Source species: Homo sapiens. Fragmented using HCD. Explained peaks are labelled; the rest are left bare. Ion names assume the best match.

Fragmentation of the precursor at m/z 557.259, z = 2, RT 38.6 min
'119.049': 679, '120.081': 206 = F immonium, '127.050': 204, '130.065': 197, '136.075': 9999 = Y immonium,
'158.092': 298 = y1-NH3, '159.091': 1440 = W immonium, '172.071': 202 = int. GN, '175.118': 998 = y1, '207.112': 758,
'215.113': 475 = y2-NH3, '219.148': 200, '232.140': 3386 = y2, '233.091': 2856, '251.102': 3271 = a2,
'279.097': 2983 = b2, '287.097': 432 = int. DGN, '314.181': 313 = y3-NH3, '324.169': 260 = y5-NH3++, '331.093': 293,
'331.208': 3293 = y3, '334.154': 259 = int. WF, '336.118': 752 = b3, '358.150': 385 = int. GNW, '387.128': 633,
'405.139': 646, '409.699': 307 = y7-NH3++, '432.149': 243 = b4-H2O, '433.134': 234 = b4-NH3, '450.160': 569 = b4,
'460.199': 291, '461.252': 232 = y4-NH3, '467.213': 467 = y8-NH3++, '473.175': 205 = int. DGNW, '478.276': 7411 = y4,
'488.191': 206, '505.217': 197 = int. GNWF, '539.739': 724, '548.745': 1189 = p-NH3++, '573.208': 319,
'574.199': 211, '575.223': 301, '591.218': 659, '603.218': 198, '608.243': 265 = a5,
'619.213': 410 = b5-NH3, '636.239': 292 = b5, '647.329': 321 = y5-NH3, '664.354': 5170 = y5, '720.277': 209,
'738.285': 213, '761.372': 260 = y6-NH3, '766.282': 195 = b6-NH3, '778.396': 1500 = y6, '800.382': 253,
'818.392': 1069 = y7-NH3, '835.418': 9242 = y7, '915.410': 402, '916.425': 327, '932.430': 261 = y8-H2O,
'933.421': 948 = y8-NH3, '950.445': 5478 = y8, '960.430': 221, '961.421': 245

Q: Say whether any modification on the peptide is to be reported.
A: No.

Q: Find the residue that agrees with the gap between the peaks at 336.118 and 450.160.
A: A difference of 114.042 is observed; it matches asparagine (N), residue mass 114.043.

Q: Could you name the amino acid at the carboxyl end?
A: Arginine, R.

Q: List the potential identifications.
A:
- YDGNWFVGR, 99%

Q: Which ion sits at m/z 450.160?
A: What appears at m/z 450.160 is b4, namely the first 4 residues (YDGN), charge 1+.